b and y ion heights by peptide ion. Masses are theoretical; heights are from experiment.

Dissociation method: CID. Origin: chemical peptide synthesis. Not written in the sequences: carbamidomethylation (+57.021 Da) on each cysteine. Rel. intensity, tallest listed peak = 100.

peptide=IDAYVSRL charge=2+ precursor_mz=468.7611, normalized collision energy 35
229.118 <61> "b2"
288.203 <11> "y2"
300.155 <38> "b3"
354.706 <14> "y6^2"
375.235 <68> "y3"
403.214 <40> "b7^2"
412.219 <3> "y7^2"
463.219 <2> "b4"
474.303 <82> "y4"
562.287 <26> "b5"
637.367 <55> "y5"
649.319 <4> "b6"
708.404 <100> "y6"
805.420 <19> "b7"
823.431 <15> "y7"

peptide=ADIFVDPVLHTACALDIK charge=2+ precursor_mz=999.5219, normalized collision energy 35
300.155 <3> "b3"
375.224 <3> "y3"
447.224 <8> "b4"
488.308 <2> "y4"
546.292 <9> "b5"
559.345 <5> "y5"
571.305 <2> "y10^2"
661.319 <10> "b6"
669.366 <25> "y12^2"
719.376 <9> "y6"
720.353 <4> "b13^2"
726.879 <11> "y13^2"
755.872 <6> "b14^2"
758.372 <1> "b7"
776.414 <9> "y14^2"
790.413 <10> "y7"
812.414 <3> "b15^2"
849.948 <15> "y15^2"
857.440 <6> "b8"
869.927 <4> "b16^2"
891.460 <23> "y8"
906.490 <50> "y16^2"
926.469 <2> "b17^2"
964.003 <3> "y17^2"
970.524 <16> "b9"
1028.519 <34> "y9"
1107.583 <11> "b10"
1141.603 <18> "y10"
1208.631 <8> "b11"
1240.672 <8> "y11"
1279.668 <8> "b12"
1337.725 <100> "y12"
1439.699 <8> "b13"
1452.752 <43> "y13"
1510.736 <5> "b14"
1551.820 <9> "y14"
1623.820 <12> "b15"
1698.888 <2> "y15"
1738.847 <43> "b16"
1851.931 <5> "b17"

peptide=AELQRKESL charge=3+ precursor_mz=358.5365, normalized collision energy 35
201.087 <17> "b2"
314.171 <2> "b3"
316.690 <2> "y5^2"
380.719 <6> "y6^2"
428.238 <3> "b7^2"
437.261 <100> "y7^2"
471.754 <6> "b8^2"
501.783 <20> "y8^2"

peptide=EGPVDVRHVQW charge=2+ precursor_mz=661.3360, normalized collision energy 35
205.097 <4> "y1"
284.124 <3> "b3"
333.156 <13> "y2"
377.198 <1> "b7^2"
383.193 <4> "b4"
412.730 <2> "y6^2"
432.224 <3> "y3"
445.728 <4> "b8^2"
470.243 <5> "y7^2"
495.262 <12> "b9^2"
498.219 <5> "b5"
519.778 <4> "y8^2"
559.291 <100> "b10^2"
568.304 <38> "y9^2"
569.283 <9> "y4"
597.288 <36> "b6"
725.384 <9> "y5"
753.389 <8> "b7"
824.453 <23> "y6"
890.448 <13> "b8"
939.480 <16> "y7"
989.516 <29> "b9"
1038.548 <1> "y8"
1117.575 <3> "b10"
1135.601 <2> "y9"
1192.622 <2> "y10"

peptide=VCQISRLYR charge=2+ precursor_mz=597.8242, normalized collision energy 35
175.119 <10> "y1"
260.106 <17> "b2"
338.182 <12> "y2"
372.695 <4> "b6^2"
388.165 <12> "b3"
404.245 <6> "y6^2"
429.237 <3> "b7^2"
451.266 <27> "y3"
468.275 <16> "y7^2"
501.249 <6> "b4"
510.768 <5> "b8^2"
548.290 <20> "y8^2"
588.281 <100> "b5"
607.367 <4> "y4"
694.399 <7> "y5"
744.382 <13> "b6"
807.484 <4> "y6"
857.466 <17> "b7"
935.542 <4> "y7"
1020.530 <52> "b8"

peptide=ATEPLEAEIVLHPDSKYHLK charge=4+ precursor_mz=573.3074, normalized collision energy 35
173.092 <1> "b2"
187.445 <4> "y4^3"
302.135 <1> "b3"
388.227 <10> "y6^2"
483.945 <3> "y12^3"
494.267 <2> "y8^2"
550.638 <5> "y14^3"
560.319 <1> "y4"
562.796 <2> "y9^2"
593.653 <2> "y15^3"
619.338 <4> "y10^2"
631.347 <2> "y16^3"
663.698 <100> "y17^3"
668.872 <6> "y11^2"
700.875 <24> "b13^2"
706.713 <28> "y18^3"
725.414 <5> "y12^2"
740.395 <2> "y19^3"
758.388 <5> "b14^2"
789.936 <2> "y13^2"
825.454 <3> "y14^2"
890.473 <2> "y7"

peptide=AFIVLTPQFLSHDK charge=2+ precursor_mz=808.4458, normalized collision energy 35
262.140 <1> "y2"
332.197 <18> "b3"
399.199 <3> "y3"
431.265 <15> "b4"
437.725 <3> "y7^2"
486.231 <10> "y4"
536.775 <3> "y9^2"
544.349 <11> "b5"
593.317 <5> "y10^2"
599.315 <5> "y5"
642.851 <22> "y11^2"
645.397 <14> "b6"
699.393 <22> "y12^2"
735.393 <2> "b13^2"
742.450 <1> "b7"
746.383 <4> "y6"
772.927 <4> "y13^2"
870.508 <1> "b8"
874.442 <2> "y7"
971.495 <100> "y8"
1017.577 <2> "b9"
1072.542 <73> "y9"
1130.661 <4> "b10"
1185.626 <42> "y10"
1217.693 <1> "b11"
1284.695 <12> "y11"
1354.752 <2> "b12"
1397.779 <1> "y12"
1469.779 <2> "b13"

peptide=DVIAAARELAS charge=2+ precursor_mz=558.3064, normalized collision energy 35
177.087 <2> "y2"
215.103 <1> "b2"
328.187 <2> "b3"
399.224 <3> "b4"
413.725 <1> "b8^2"
451.259 <3> "y9^2"
470.261 <18> "b5"
505.785 <100> "b10^2"
541.298 <2> "b6"
575.315 <2> "y5"
646.352 <3> "y6"
697.399 <2> "b7"
717.389 <3> "y7"
788.426 <4> "y8"
826.442 <6> "b8"
901.510 <1> "y9"
939.526 <21> "b9"
1010.563 <1> "b10"

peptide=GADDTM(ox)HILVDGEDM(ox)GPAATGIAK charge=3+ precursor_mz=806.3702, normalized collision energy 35
372.634 <9> "b7^2"
388.255 <11> "y4"
466.747 <5> "y10^2"
485.719 <2> "b9^2"
489.303 <20> "y5"
524.261 <5> "y11^2"
535.253 <14> "b10^2"
560.340 <14> "y6"
592.766 <7> "b11^2"
607.203 <7> "b6"
617.293 <16> "y13^2"
621.277 <2> "b12^2"
631.377 <5> "y7"
674.806 <32> "y14^2"
685.798 <7> "b13^2"
724.340 <9> "y15^2"
728.430 <30> "y8"
743.312 <16> "b14^2"
744.262 <2> "b7"
780.882 <14> "y16^2"
785.452 <100> "y9"
837.424 <2> "y17^2"
845.340 <18> "b16^2"
857.346 <14> "b8"
893.867 <2> "b17^2"
929.385 <7> "b18^2"
932.487 <14> "y10"
964.904 <18> "b19^2"
970.430 <16> "b9"
1015.427 <11> "b20^2"
1029.995 <14> "y20^2"
1047.514 <18> "y11"
1069.498 <36> "b10"
1100.480 <23> "b22^2"
1135.999 <14> "b23^2"
1184.525 <23> "b11"
1348.605 <5> "y14"
1370.589 <5> "b13"
1485.616 <2> "b14"

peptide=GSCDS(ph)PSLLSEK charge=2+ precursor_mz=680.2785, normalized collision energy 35
276.155 <18> "y2"
305.091 <5> "b3"
338.697 <1> "y6^2"
363.187 <73> "y3"
387.224 <6> "y7^2"
420.118 <11> "b4"
470.723 <7> "y8^2"
476.271 <51> "y4"
528.236 <8> "y9^2"
587.117 <53> "b5"
589.356 <16> "y5"
608.252 <100> "y10^2"
651.768 <56> "y11^2"
771.202 <2> "b7"
773.440 <51> "y7"
884.286 <4> "b8"
940.439 <18> "y8"
997.370 <14> "b9"
1055.466 <21> "y9"
1084.402 <8> "b10"
1213.444 <16> "b11"

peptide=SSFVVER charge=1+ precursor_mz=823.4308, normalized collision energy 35
304.162 <100> "y2"
322.140 <50> "b3"
403.230 <42> "y3"
421.208 <76> "b4"
502.298 <38> "y4"
520.277 <34> "b5"
649.367 <37> "y5"
736.399 <8> "y6"

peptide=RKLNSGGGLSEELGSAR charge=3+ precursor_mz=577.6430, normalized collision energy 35
175.119 <4> "y1"
199.647 <1> "b3^2"
246.156 <6> "y2"
252.150 <2> "y5^2"
256.669 <1> "b4^2"
300.185 <3> "b5^2"
316.672 <2> "y6^2"
328.696 <1> "b6^2"
333.188 <17> "y3"
357.206 <6> "b7^2"
381.193 <2> "y7^2"
385.717 <6> "b8^2"
390.210 <100> "y4"
398.287 <2> "b3"
424.709 <14> "y8^2"
442.259 <78> "b9^2"
481.251 <6> "y9^2"
485.775 <50> "b10^2"
503.294 <52> "y5"
509.762 <3> "y10^2"
512.330 <8> "b4"
538.273 <2> "y11^2"
550.296 <41> "b11^2"
566.783 <6> "y12^2"
599.362 <6> "b5"
610.299 <4> "y13^2"
614.818 <59> "b12^2"
632.336 <43> "y6"
656.384 <5> "b6"
667.321 <3> "y14^2"
671.360 <96> "b13^2"
699.870 <48> "b14^2"
713.405 <7> "b7"
723.863 <4> "y15^2"
743.386 <15> "b15^2"
761.379 <38> "y7"
770.427 <14> "b8"
778.905 <8> "b16^2"
787.910 <2> "y16^2"
848.411 <50> "y8"
883.511 <19> "b9"
970.543 <4> "b10"
1018.516 <1> "y10"

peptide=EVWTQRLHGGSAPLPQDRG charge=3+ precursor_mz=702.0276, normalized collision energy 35
229.118 <3> "b2"
232.140 <5> "y2"
286.643 <3> "y5^2"
343.185 <1> "y6^2"
347.167 <1> "y3"
391.711 <9> "y7^2"
415.198 <2> "b3"
427.230 <3> "y8^2"
457.248 <2> "b7^2"
470.746 <3> "y9^2"
475.226 <3> "y4"
499.257 <2> "y10^2"
516.245 <12> "b4"
525.778 <19> "b8^2"
554.288 <8> "b9^2"
572.279 <42> "y5"
582.799 <12> "b10^2"
596.297 <22> "y12^2"
626.315 <70> "b11^2"
644.304 <31> "b5"
652.839 <44> "y13^2"
661.834 <59> "b12^2"
685.363 <15> "y6"
710.360 <2> "b13^2"
730.889 <13> "y14^2"
766.902 <22> "b14^2"
782.416 <100> "y7"
794.919 <19> "y15^2"
800.405 <4> "b6"
815.428 <2> "b15^2"
845.443 <50> "y16^2"
853.453 <14> "y8"
879.458 <3> "b16^2"
913.489 <16> "b7"
936.971 <14> "b17^2"
938.482 <81> "y17^2"
940.485 <8> "y9"
988.016 <2> "y18^2"
997.506 <8> "y10"
1015.022 <1> "b18^2"
1050.548 <5> "b8"
1054.528 <31> "y11"
1191.587 <1> "y12"
1304.671 <2> "y13"
1322.660 <4> "b12"

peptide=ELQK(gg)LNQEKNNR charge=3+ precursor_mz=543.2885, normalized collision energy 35
243.134 <3> "b2"
371.193 <3> "b3"
394.704 <3> "y6^2"
420.732 <1> "b6^2"
484.762 <3> "b7^2"
508.268 <93> "y8^2"
531.300 <21> "y4"
613.330 <1> "b4"
629.337 <100> "y9^2"
660.342 <6> "y5"
693.366 <37> "y10^2"
726.414 <1> "b5"
727.373 <1> "b11^2"
788.401 <3> "y6"